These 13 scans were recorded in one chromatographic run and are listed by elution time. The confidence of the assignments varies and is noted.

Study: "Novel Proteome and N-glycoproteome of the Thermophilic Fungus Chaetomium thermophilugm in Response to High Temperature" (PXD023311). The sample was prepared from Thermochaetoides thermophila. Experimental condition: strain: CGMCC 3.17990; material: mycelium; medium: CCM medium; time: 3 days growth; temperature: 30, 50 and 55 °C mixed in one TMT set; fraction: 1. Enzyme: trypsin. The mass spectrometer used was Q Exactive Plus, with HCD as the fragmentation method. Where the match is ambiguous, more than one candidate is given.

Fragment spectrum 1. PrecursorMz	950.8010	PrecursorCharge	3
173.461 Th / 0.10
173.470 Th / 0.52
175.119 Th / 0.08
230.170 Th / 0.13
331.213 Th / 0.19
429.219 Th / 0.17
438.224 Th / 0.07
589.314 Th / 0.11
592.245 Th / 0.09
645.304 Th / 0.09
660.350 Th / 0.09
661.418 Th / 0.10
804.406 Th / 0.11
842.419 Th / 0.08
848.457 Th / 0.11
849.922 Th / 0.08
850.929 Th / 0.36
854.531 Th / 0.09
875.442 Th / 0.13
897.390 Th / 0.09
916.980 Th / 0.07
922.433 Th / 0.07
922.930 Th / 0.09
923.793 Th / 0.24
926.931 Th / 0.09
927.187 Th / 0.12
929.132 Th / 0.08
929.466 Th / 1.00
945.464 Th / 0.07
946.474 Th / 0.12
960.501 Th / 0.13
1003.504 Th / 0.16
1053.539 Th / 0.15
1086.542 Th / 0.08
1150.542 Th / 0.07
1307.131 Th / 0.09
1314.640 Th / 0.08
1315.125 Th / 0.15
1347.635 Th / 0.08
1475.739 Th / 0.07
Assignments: 175.119: y1 +R | 661.418: y3 +K(tmt)E | 331.213: y3++ | 1475.739: y11 | 850.929: y14++ +PGA | 589.314: b5 | 660.350: b6 +A | 804.406: b8 +GS | 875.442: b9 +A | 946.474: b10 +A | 1003.504: b11 +G | 1150.542: b12 +M(ox) | 842.419: y14-NH3++ | 1086.542: b12-CH4SO | 929.466: precursor-CH4SO+++ | 230.170: intact tag
Top hit: (tmt)-GGSSAAGSAAGM(ox)PGASGNAQNQDK(tmt)ER, 90%
PTMs: a TMT 6/10/11-plex tag on the N-terminus, oxidation on M12 and a TMT 6/10/11-plex tag on K24
Precursor error: +2.9 ppm
Protein match: Sm domain-containing protein (CTHT_0011670, G0S0Y4)

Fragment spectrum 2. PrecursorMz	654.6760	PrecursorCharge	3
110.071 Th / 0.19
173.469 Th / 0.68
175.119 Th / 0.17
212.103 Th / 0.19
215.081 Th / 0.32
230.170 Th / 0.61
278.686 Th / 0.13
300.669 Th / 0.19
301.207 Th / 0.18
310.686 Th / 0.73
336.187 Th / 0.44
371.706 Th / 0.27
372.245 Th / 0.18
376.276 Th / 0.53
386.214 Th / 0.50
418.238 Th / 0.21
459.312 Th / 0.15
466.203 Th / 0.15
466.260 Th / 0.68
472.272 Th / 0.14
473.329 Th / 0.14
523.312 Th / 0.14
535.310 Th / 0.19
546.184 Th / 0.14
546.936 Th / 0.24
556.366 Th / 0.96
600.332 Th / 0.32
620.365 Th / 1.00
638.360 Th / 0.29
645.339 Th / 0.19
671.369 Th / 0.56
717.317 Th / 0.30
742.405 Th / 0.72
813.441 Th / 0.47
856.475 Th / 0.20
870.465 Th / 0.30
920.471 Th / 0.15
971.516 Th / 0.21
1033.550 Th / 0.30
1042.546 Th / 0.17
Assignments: 376.276: y1 +K(tmt) | 523.312: y2 +M(ox) | 620.365: y3 +P | 310.686: y3++ | 920.471: y6 +N(deam)GQ | 472.272: b2 +(tmt)-NQ | 600.332: b3 +Q | 671.369: b4 +A | 742.405: b5 +A | 813.441: b6 +A | 870.465: b7 +G | 971.516: b8 +T | 1042.546: b9 +A | 459.312: y2-CH4SO | 556.366: y3-CH4SO | 278.686: y3-CH4SO++ | 856.475: y6-CH4SO | 230.170: intact tag
Top hit: (tmt)-NQQAAAGTAN(deam)GQPM(ox)K(tmt), 85%; or (tmt)-NQQAAAGTANGQ(deam)PM(ox)K(tmt), 10%
The doubt is over which residue is modified.
PTMs: a TMT 6/10/11-plex tag on the N-terminus, deamidation on N10, oxidation on M14 and a TMT 6/10/11-plex tag on K15
Precursor error: +1.0 ppm
Protein match: ATP-dependent RNA helicase (CTHT_0006600, G0RYG4)

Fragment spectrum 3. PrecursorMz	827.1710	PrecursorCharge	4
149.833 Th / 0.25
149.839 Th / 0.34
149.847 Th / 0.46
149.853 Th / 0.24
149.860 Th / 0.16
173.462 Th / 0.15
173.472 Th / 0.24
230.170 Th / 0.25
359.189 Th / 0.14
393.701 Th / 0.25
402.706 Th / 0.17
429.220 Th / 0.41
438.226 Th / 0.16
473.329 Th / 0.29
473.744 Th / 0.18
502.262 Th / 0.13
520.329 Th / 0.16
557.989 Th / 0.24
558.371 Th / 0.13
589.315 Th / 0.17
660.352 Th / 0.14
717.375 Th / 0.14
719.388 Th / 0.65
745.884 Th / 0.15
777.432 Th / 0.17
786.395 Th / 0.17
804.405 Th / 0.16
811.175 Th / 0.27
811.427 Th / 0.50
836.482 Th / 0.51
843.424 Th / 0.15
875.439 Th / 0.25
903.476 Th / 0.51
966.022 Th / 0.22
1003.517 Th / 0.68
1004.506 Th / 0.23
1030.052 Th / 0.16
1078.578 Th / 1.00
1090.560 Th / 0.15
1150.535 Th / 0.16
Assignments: 473.329: y2 +PK(tmt) | 558.371: y5++ +K(tmt)ER | 836.482: y10++ | 557.989: y10+++ | 966.022: y13++ +SGN(deam) | 1030.052: y15++ +GA | 1078.578: y16++ +P | 719.388: y16+++ | 589.315: b5 | 660.352: b6 +A | 717.375: b7 +G | 804.405: b8 +S | 875.439: b9 +A | 1150.535: b12 +AGM(ox) | 786.395: b8-H2O | 811.175: precursor-CH4SO++++ | 230.170: intact tag | 811.427: precursor-CH4SO++++ isotope
Top hit: (tmt)-GGSSAAGSAAGM(ox)PGASGN(deam)AQNQDK(tmt)ERPK(tmt), 85%; or anything else, 15%
PTMs: a TMT 6/10/11-plex tag on the N-terminus, oxidation on M12, deamidation on N18, a TMT 6/10/11-plex tag on K24 and a TMT 6/10/11-plex tag on K28
Precursor error: -3.8 ppm
Protein match: Sm domain-containing protein (CTHT_0011670, G0S0Y4)

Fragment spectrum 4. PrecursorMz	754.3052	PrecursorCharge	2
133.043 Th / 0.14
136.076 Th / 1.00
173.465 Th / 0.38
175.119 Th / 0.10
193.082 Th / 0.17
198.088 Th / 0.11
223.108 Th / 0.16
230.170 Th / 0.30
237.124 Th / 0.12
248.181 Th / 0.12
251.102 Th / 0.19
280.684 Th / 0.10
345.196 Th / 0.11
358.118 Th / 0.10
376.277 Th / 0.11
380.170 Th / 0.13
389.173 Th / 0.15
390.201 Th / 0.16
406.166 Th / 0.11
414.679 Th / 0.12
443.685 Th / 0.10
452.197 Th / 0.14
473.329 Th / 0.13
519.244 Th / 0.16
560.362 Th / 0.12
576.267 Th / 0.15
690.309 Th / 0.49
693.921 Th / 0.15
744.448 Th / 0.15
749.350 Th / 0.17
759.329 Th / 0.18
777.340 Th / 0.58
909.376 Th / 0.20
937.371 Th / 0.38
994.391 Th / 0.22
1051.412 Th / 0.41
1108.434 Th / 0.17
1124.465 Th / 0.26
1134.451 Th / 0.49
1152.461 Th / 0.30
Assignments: 193.082: y2 +SS | 390.201: b1 +(tmt)-C(cam) | 519.244: b2 +E | 576.267: b3 +G | 690.309: b4 +N | 777.340: b5 +S | 937.371: b6 +C(cam) | 994.391: b7 +G | 1051.412: b8 +G | 1152.461: b9 +T | 759.329: b5-H2O | 1134.451: b9-H2O | 749.350: a5 | 909.376: a6 | 1124.465: a9 | 223.108: int YS-CO | 251.102: int YS | 133.043: imm. C(cam) | 136.076: imm. Y | 230.170: intact tag
Top hit: (tmt)-C(cam)EGNSC(cam)GGTYSS, 99%
PTMs: a TMT 6/10/11-plex tag on the N-terminus, carbamidomethylation on C1 and carbamidomethylation on C6
Precursor error: +2.7 ppm
Protein match: Glucanase (CTHT_0031000, G0S477)

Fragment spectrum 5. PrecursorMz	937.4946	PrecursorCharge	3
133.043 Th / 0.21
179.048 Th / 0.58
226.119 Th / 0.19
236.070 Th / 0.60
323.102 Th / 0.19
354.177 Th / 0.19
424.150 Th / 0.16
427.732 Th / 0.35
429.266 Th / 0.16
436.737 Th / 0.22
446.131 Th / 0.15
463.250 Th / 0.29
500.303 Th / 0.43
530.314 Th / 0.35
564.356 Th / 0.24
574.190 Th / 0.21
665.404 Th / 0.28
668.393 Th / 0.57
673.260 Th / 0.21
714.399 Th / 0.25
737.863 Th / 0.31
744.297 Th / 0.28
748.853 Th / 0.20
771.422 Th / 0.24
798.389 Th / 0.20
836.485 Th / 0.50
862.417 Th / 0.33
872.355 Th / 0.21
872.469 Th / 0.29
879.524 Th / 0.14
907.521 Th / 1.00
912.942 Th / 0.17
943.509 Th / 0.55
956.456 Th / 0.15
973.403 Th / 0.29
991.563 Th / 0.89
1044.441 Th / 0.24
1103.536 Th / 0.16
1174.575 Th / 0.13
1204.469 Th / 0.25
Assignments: 564.356: y3 +STK(tmt) | 665.404: y4 +T | 991.563: y7 +PTQ | 429.266: b2 +(tmt)-AQ | 500.303: b3 +A | 668.393: b5 +PA | 836.485: b7 +PA | 907.521: b8 +A | 879.524: a8 | 354.177: int PQQ
Top hit: (tmt)-AQAPAPAAPQQQSENTPTQTSTK(tmt), 90%
PTMs: a TMT 6/10/11-plex tag on the N-terminus and a TMT 6/10/11-plex tag on K23
Precursor error: +0.3 ppm
Protein match: Uncharacterized protein (CTHT_0025970, G0S697)

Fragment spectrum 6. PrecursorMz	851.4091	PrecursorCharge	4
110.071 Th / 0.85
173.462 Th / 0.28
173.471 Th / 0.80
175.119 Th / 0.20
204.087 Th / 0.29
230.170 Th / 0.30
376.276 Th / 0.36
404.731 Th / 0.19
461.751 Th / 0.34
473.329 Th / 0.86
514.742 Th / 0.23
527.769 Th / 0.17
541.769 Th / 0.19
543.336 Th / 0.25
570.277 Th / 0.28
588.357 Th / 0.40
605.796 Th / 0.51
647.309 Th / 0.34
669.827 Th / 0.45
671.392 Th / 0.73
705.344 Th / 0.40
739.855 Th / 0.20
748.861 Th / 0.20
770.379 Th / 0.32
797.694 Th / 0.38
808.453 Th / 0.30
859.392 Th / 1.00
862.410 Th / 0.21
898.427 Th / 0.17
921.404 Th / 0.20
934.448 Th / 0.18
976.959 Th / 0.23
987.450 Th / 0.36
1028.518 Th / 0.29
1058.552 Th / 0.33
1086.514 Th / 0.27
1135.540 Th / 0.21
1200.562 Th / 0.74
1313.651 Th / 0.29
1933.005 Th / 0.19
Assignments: 175.119: y1 +R | 647.309: y6 | 859.392: y8 +PD | 987.450: y9 +Q | 1086.514: y10 +V | 1200.562: y11 +N | 1313.651: y12 +I | 543.336: b3 +(tmt)-EAL | 671.392: b4 +Q | 808.453: b5 +H | 404.731: b5++ | 461.751: b6++ +N | 541.769: b7++ +C(cam) | 570.277: b8++ +G | 605.796: b9++ +A | 669.827: b10++ +Q | 705.344: b11++ +A | 739.855: b12++ +S(-h2o) | 862.410: b15++ +SSA | 976.959: b18++ +AAS | 110.071: imm. H | 230.170: intact tag
Top hit: (tmt)-EALQHNC(cam)GAQAS(-h2o)SSAAASHINVQPDEGATNR, 30%; or (tmt)-EALQHNC(cam)GAQASS(-h2o)SAAASHINVQPDEGATNR, 25%; or (tmt)-EALQHNC(cam)GAQASSS(-h2o)AAASHINVQPDEGATNR, 25%; or anything else, 20%
The doubt is over which residue is modified.
Protein match: Uncharacterized protein (CTHT_0051550, G0SDF0)

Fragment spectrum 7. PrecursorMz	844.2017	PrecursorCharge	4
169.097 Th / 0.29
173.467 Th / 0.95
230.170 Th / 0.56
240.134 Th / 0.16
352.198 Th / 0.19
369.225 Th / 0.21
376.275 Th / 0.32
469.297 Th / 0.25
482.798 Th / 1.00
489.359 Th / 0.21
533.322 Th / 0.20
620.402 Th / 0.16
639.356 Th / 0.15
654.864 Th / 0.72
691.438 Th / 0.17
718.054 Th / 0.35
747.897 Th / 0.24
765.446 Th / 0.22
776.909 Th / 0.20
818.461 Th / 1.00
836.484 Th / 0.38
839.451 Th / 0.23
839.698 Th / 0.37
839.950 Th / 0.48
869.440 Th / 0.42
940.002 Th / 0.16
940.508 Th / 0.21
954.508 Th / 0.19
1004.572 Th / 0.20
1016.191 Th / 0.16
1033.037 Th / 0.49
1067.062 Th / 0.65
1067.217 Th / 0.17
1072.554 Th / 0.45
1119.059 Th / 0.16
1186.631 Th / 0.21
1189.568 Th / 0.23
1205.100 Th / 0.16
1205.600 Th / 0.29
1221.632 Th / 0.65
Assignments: 369.225: y3 +PPR | 639.356: y6 +AQA | 1221.632: y12 | 818.461: y14++ +GK(tmt) | 940.002: y17++ +GAD | 1033.037: y19++ +GE | 1119.059: y21++ +GD | 1205.100: y23++ +TA | 482.798: b4++ | 533.322: b5++ +T | 654.864: b8++ +AGD | 747.897: b10++ +GE | 869.440: b13++ +GAD | 718.054: b15+++ +GK(tmt) | 352.198: y3-NH3 | 839.451: precursor-H2O++++ | 839.698: precursor-NH3++++ | 169.097: int PA | 230.170: intact tag | 839.950: precursor-NH3++++ isotope | 940.508: y17++ isotope | 1205.600: y23++ isotope
Top hit: (tmt)-VK(tmt)YDTAGDGEGADGK(tmt)PASQAQAQAPPR at M+1, 90%
PTMs: a TMT 6/10/11-plex tag on the N-terminus, a TMT 6/10/11-plex tag on K2 and a TMT 6/10/11-plex tag on K15
Protein match: RRM domain-containing protein (CTHT_0057890, G0SCN8)

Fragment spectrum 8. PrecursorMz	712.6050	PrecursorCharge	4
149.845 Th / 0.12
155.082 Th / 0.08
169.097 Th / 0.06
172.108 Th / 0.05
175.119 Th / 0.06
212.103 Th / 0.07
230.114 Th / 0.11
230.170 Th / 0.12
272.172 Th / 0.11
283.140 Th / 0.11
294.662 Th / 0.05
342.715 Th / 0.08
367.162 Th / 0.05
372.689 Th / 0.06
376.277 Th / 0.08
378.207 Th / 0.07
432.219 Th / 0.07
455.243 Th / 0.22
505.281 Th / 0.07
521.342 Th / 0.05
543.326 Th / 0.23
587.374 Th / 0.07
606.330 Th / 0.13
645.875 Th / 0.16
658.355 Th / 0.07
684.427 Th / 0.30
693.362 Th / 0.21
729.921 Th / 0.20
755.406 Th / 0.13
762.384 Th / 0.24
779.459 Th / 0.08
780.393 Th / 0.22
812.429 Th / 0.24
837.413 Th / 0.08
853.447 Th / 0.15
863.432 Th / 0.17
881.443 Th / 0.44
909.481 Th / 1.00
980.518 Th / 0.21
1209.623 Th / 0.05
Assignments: 175.119: y1 +R | 272.172: y2 +P | 543.326: y5 +SAL | 658.355: y6 +D | 755.406: y7 +P | 378.207: y7++ | 812.429: y8 +G | 909.481: y9 +P | 455.243: y9++ | 980.518: y10 +A | 1209.623: y12 +TQ | 505.281: b3 +(tmt)-SST | 606.330: b4 +T | 693.362: b5 +S | 780.393: b6 +S | 881.443: b7 +T | 762.384: b6-H2O | 863.432: b7-H2O | 853.447: a7 | 155.082: int PG | 169.097: int AP | 212.103: int TQ-H2O | 230.114: int TQ | 283.140: int PGQ | 367.162: int PGPD | 230.170: intact tag
Top hit: (tmt)-SSTTSSTPGQGTSTQTQAPGPDSALPR at M+1, 95%
PTMs: a TMT 6/10/11-plex tag on the N-terminus
Protein match: Ubiquitin-like domain-containing protein (CTHT_0068080, G0SGZ2)

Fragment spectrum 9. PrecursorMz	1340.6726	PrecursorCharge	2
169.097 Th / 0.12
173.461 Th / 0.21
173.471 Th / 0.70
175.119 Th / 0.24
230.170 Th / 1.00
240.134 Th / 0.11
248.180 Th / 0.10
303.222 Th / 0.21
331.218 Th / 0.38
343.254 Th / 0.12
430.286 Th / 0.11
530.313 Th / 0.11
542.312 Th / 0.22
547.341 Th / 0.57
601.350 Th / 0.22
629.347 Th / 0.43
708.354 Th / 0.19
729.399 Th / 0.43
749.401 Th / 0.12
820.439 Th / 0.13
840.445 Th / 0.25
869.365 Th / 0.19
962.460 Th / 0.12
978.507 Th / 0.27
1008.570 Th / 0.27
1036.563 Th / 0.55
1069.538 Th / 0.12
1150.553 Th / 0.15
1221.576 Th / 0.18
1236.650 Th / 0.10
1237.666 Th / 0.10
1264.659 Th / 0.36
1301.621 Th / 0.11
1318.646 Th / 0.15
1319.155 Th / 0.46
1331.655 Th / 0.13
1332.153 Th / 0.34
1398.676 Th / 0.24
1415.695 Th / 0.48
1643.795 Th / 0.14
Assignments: 547.341: y3 +GK(tmt)N | 749.401: y5 +SD | 820.439: y6 +A | 978.507: y8 +SA | 1150.553: y10 +GD | 1318.646: y12 +PA | 1415.695: y13 +P | 708.354: y13++ | 1643.795: y15 +PM | 331.218: b1 +(tmt)-T | 542.312: b3 +PN | 629.347: b4 +S | 840.445: b7 +PGG | 1036.563: b9 +PV | 1264.659: b11 +PM | 530.313: y3-NH3 | 1301.621: y12-NH3 | 1398.676: y13-NH3 | 303.222: a1 | 601.350: a4 | 1008.570: a9 | 1331.655: precursor-NH3++ | 169.097: int PA | 230.170: intact tag | 1332.153: precursor-NH3++ isotope
Top hit: (tmt)-TPNSPGGPVPMPPAGDSAASDGK(tmt)N at M+1, 99%
PTMs: a TMT 6/10/11-plex tag on the N-terminus and a TMT 6/10/11-plex tag on K23
Protein match: Methionine aminopeptidase (CTHT_0017810, G0S2M9)

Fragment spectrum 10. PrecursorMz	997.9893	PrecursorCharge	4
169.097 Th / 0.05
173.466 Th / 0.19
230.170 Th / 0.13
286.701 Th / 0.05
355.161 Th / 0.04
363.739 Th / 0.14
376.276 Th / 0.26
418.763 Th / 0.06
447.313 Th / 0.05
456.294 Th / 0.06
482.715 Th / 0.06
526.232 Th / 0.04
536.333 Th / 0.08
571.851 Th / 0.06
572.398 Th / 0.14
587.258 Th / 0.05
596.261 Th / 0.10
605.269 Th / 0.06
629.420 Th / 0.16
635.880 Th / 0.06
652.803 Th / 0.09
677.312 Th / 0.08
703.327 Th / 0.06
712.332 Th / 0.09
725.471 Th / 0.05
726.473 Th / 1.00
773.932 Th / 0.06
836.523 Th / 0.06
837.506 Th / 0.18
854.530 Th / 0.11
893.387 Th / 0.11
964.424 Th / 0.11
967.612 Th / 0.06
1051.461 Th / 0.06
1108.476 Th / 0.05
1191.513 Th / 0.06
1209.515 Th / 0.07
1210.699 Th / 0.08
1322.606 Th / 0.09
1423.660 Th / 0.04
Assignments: 376.276: y1 +K(tmt) | 572.398: y3 +PV | 286.701: y3++ | 629.420: y4 +G | 726.473: y5 +P | 363.739: y5++ | 854.530: y6 +Q | 967.612: y7 +I | 1210.699: y10 +N(deam)GA | 677.312: b4 | 893.387: b6 +TD | 964.424: b7 +A | 1051.461: b8 +S | 1108.476: b9 +G | 1209.515: b10 +T | 1322.606: b11 +L | 1423.660: b12 +T | 837.506: y6-NH3 | 1191.513: b10-H2O | 230.170: intact tag
Top hit: (tmt)-NDAM(ox)TDASGTLTSTATTGTSSSASGSTAN(deam)GAIQPGPVK(tmt) at M+1, 90%
PTMs: a TMT 6/10/11-plex tag on the N-terminus, oxidation on M4, deamidation on N29 and a TMT 6/10/11-plex tag on K38
Protein match: NCT transcriptional regulatory complex subunit A (CTHT_0022570, G0S4E9)

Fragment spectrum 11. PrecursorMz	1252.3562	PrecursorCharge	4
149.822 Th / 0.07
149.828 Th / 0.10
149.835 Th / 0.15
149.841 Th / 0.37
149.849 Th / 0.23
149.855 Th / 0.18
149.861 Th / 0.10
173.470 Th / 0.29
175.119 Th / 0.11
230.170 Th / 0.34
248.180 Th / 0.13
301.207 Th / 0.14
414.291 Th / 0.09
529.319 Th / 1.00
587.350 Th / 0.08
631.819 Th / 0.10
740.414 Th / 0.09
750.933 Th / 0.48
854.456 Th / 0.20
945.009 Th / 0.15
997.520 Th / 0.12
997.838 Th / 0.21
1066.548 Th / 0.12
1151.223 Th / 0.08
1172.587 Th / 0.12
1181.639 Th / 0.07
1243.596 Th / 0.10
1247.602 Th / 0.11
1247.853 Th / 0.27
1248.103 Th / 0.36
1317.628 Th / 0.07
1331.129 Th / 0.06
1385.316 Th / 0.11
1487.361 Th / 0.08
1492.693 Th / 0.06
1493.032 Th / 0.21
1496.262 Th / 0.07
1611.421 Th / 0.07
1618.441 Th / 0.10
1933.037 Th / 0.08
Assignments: 175.119: y1 +R | 587.350: y5 | 750.933: y11++ | 945.009: y14++ +C(cam)ID | 1066.548: y16++ +QD | 1172.587: y18++ +PD | 1493.032: y35+++ | 301.207: b1 +(tmt)-A | 414.291: b2 +L | 529.319: b3 +D | 740.414: b5 +PN | 854.456: b6 +N | 1492.693: b23-H2O++ | 1247.602: precursor-H2O++++ | 1247.853: precursor-NH3++++ | 230.170: intact tag | 1248.103: precursor-NH3++++ isotope
Top hit: (tmt)-ALDPNNPSSSQQSSQ(deam)EDK(tmt)C(cam)EPDQDC(cam)IDAIK(tmt)ENEAVIER at M+1, 45%; or (tmt)-ALDPNNPSSSQ(deam)QSSQEDK(tmt)C(cam)EPDQDC(cam)IDAIK(tmt)ENEAVIER at M+1, 40%; or anything else, 15%
Protein match: Uncharacterized protein (CTHT_0060140, G0SEY5)

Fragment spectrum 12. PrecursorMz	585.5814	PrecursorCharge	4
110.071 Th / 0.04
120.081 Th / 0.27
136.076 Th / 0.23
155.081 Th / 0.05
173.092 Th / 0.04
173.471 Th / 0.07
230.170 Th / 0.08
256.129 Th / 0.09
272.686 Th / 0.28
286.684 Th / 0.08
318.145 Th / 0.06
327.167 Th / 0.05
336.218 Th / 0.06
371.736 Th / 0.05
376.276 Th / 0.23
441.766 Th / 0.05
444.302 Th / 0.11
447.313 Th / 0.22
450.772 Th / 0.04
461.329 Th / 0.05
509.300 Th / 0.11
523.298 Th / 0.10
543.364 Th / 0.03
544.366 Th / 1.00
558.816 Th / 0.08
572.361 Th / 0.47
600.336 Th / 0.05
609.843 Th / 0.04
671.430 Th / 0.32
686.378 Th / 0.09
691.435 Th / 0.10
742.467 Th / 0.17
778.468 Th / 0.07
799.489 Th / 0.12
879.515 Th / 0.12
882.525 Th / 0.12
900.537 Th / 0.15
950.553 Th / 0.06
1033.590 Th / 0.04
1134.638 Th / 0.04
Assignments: no ion series assigned
Top hit: no peptide assigned

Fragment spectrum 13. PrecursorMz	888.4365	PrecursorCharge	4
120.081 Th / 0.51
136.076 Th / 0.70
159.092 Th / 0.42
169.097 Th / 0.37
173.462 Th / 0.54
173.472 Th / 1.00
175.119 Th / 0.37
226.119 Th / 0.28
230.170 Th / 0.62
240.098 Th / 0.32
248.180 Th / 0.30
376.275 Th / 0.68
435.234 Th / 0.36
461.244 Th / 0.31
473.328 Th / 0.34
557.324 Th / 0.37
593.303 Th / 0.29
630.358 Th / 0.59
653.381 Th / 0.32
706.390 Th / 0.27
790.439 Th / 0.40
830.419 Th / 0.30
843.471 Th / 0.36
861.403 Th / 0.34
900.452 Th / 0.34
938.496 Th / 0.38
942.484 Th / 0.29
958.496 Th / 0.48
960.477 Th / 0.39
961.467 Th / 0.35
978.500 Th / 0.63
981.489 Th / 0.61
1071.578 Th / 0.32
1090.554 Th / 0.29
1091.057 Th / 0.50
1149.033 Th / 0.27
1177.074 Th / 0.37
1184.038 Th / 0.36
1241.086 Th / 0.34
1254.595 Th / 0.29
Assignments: 175.119: y1 +R | 630.358: y6 | 843.471: y8 +NV | 958.496: y9 +D | 1071.578: y10 +L | 1090.554: y21++ | 557.324: b3 +(tmt)-AQQ | 942.484: b6 +QQQ(deam) | 1184.038: b20++ | 230.170: intact tag | 1091.057: y21++ isotope
Top hit: (tmt)-AQQQQQ(deam)QEGDGGPGNREEQALLDNVAEALAR, 30%; or (tmt)-AQQQQ(deam)QQEGDGGPGNREEQALLDNVAEALAR, 25%; or (tmt)-AQQQ(deam)QQQEGDGGPGNREEQALLDNVAEALAR, 20%; or (tmt)-AQQQQQQEGDGGPGN(deam)REEQALLDNVAEALAR, 5%; or anything else, 20%
The doubt is over which residue is modified.
Protein match: Acyltransferase-like protein (CTHT_0068410, G0SH23)